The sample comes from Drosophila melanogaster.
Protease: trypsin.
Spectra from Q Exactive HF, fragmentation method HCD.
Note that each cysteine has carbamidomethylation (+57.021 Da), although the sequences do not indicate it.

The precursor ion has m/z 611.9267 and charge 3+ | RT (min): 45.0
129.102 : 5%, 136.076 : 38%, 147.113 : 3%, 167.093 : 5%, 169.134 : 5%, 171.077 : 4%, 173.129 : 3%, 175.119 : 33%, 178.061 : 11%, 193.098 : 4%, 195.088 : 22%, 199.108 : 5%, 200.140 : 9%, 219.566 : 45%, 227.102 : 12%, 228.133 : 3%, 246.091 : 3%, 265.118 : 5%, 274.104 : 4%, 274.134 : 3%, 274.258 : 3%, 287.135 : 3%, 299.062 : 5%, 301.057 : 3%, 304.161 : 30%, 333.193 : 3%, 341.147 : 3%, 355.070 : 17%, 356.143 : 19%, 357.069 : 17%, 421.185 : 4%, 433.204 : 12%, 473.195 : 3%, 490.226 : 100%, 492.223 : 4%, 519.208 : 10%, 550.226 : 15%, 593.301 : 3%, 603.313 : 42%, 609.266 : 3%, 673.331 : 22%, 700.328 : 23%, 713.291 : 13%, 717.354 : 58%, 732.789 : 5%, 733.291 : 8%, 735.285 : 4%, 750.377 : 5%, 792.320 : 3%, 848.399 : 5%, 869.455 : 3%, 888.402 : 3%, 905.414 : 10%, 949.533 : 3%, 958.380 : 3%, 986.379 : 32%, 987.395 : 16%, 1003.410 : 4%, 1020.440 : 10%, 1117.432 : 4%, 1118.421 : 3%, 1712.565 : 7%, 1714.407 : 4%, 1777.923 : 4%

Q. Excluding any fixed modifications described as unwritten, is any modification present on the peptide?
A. No, none.

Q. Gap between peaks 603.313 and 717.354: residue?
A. The spacing comes out at 114.041. That corresponds to asparagine (N), residue mass 114.043.

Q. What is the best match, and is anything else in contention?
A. GHPEEYTDGMNLGEER
Confidence: 99%

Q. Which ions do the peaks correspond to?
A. 490.226 (y4), 717.354 (y6), 603.313 (y5), 136.076 (imm. Y), 175.119 (y1), 986.379 (b9), 304.161 (y2), 700.328 (y6-NH3), 195.088 (b2), 356.143 (internal PEE), 550.226 (b5), 713.291 (b6), 227.102 (internal PE), 433.204 (y3), 905.414 (y8), 1020.440 (y9), 519.208 (internal PEEY), 200.140 (internal NL-CO), 265.118 (internal YT), 167.093 (a2), 848.399 (y7), 199.108 (internal PE-CO), 274.104 (internal TDG), 1117.432 (b10), 1003.410 (y9-NH3), 735.285 (internal PEEYTD), 421.185 (b4), 228.133 (internal NL), 287.135 (y2-NH3), 473.195 (y4-NH3), 888.402 (y8-NH3), 274.134 (b3-H2O), 246.091 (internal MN)

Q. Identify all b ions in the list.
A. b2, b4, b5, b6, b9 and b10.

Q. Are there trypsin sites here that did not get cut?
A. No.

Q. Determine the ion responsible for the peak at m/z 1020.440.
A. The ion observed at m/z 1020.440 is y9. It represents the last 9 residues (DGMNLGEER), charge 1+.

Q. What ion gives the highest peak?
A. Ion y4 is the peak at m/z 490.226: the last 4 residues (GEER), charge 1+.